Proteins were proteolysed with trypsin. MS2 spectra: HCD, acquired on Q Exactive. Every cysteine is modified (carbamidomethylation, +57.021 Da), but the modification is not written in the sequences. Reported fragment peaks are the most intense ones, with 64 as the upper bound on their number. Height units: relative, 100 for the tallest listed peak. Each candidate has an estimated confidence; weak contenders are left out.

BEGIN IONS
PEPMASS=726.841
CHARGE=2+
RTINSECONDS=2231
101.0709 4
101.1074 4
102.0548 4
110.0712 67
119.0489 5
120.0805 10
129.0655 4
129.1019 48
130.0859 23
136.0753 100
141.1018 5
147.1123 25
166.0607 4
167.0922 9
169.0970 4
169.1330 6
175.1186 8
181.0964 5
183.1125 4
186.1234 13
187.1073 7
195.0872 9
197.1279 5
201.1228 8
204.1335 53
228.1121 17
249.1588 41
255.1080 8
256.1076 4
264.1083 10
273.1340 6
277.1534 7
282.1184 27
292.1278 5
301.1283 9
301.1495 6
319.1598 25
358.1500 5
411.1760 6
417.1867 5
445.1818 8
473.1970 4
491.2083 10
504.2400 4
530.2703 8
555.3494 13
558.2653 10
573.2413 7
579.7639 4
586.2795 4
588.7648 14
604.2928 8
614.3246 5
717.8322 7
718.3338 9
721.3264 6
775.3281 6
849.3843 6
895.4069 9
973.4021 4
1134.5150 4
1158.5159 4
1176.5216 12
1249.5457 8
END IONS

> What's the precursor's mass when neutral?
Multiplying (m/z − 1.00728) by 2 gives a neutral mass of 1451.667 Da.

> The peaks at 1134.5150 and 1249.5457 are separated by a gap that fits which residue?
The distance between the peaks is 115.0307, which fits the residue mass of asparagine (N) with deamidation, 115.0269.

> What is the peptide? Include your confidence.
1. YISGHYQLGDN[Deamidated]GK - 0.99

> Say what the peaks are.
imm Q at 101.07 | imm K at 101.11 | imm H at 110.07 | y(1)-H2O at 129.10 | y(1)-NH3 at 130.09 | imm Y at 136.08 | y(1) at 147.11 | GH-CO internal at 167.09 | IS-H2O internal at 183.11 | y(2)-H2O at 186.12 | y(2)-NH3 at 187.11 | GH internal at 195.09 | IS internal at 201.12 | y(2) at 204.13 | a(2) at 249.16 | SGH-H2O internal at 264.11 | HY-CO internal at 273.13 | b(2) at 277.15 | SGH internal at 282.12 | YQ internal at 292.13 | HY internal at 301.13 | y(3)-H2O at 301.15 | y(3) at 319.16 | GHY internal at 358.15 | SGHY internal at 445.18 | y(5)-H2O at 473.20 | y(5) at 491.21 | a(5) at 530.27 | b(5) at 558.27 | y(11)-H2O++ at 579.76 | y(6)-H2O at 586.28 | y(11)++ at 588.76 | y(6) at 604.29 | precursor-H2O++ at 717.83 | precursor-H2O++ isotope at 718.33 | b(6) at 721.33 | b(7) at 849.38 | y(8) at 895.41 | b(10) at 1134.52 | y(11)-H2O at 1158.52 | y(11) at 1176.52 | b(11) at 1249.55

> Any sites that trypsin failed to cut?
Zero.